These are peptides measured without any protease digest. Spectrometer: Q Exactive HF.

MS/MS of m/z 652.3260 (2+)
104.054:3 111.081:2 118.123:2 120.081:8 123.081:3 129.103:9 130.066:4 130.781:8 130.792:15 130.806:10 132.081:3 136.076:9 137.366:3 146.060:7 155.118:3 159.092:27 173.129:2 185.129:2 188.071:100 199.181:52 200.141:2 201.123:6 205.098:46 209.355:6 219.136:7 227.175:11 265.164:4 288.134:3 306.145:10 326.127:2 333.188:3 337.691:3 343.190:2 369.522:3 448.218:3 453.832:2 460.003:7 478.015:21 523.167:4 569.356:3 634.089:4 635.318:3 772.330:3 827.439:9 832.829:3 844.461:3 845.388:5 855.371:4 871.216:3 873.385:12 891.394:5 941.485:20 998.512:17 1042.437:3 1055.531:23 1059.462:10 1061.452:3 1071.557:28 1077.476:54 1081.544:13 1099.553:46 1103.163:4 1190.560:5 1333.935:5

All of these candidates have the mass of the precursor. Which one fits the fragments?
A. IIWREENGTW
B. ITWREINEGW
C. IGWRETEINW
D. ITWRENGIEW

Chosen: A (IIWREENGTW). Count of matched b and y ions: 11 for A, 3 for B, 3 for C and 3 for D.

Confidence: very high
Ions assigned: immonium W (159.092), a2 (199.181), y1 (205.098), b2 (227.175), y2-H2O (288.134), y2 (306.145), internal WR (343.190), b4 (569.356), b6 (827.439), y7-H2O (873.385), y7 (891.394), b7 (941.485), b8 (998.512), y8-H2O (1059.462), a9 (1071.557), y8 (1077.476), b9-H2O (1081.544), b9 (1099.553), y9 (1190.560)